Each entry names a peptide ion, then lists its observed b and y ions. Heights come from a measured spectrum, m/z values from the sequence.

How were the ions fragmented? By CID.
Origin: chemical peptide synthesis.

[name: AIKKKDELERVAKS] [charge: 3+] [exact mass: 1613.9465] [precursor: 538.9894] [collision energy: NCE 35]
157.115=5 b3^2+
185.128=4 b2
221.163=1 b4^2+
234.145=3 y2
280.679=4 y5^2+
285.210=3 b5^2+
305.182=1 y3
313.223=2 b3
342.724=7 b6^2+
345.201=2 y6^2+
401.743=14 y7^2+
404.250=2 y4
407.245=9 b7^2+
441.318=6 b4
463.787=9 b8^2+
466.264=41 y8^2+
523.777=7 y9^2+
528.308=4 b9^2+
560.352=7 y5
569.413=7 b5
587.825=21 y10^2+
606.359=7 b10^2+
651.872=42 y11^2+
655.893=16 b11^2+
684.440=18 b6
689.394=10 y6
691.412=71 b12^2+
715.920=100 y12^2+
755.459=60 b13^2+
772.462=2 y13^2+
802.478=4 y7
813.483=9 b7
926.567=1 b8
931.521=4 y8
1046.548=4 y9
1055.609=2 b9
1174.643=1 y10
1211.711=1 b10
1381.816=1 b12
//

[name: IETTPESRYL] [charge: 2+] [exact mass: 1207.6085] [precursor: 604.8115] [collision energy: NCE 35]
243.134=27 b2
295.165=3 y2
334.174=1 y5^2+
344.182=8 b3
382.701=19 y6^2+
433.224=2 y7^2+
445.229=15 b4
451.266=3 y3
457.733=2 b8^2+
483.748=9 y8^2+
538.298=7 y4
539.264=30 b9^2+
542.282=1 b5
548.269=4 y9^2+
667.341=2 y5
671.325=2 b6
758.357=1 b7
764.394=100 y6
865.441=17 y7
914.458=5 b8
966.489=53 y8
1077.521=2 b9
1095.532=2 y9
//

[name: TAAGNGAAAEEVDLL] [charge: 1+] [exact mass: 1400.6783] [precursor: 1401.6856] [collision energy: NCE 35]
459.281=1 y4
472.215=1 b6
543.252=1 b7
588.324=1 y5
614.289=2 b8
685.326=5 b9
717.367=2 y6
788.404=2 y7
814.369=8 b10
859.441=5 y8
930.478=1 y9
943.412=13 b11
987.499=8 y10
1042.480=38 b12
1101.542=3 y11
1157.507=65 b13
1158.564=19 y12
1229.601=19 y13
1270.591=100 b14
1300.638=1 y14
//

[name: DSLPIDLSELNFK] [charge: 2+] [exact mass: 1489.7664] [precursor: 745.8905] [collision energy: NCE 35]
294.181=2 y2
316.150=3 b3
369.195=1 y6^2+
408.224=6 y3
413.203=1 b4
483.251=1 y8^2+
521.308=4 y4
526.287=3 b5
588.319=100 y10^2+
641.314=3 b6
644.861=14 y11^2+
650.351=6 y5
688.377=2 y12^2+
737.383=19 y6
754.398=1 b7
841.430=3 b8
850.467=5 y7
965.494=14 y8
970.473=2 b9
1078.578=2 y9
1083.557=5 b10
1175.631=50 y10
1197.600=3 b11
1288.715=1 y11
1344.668=2 b12
//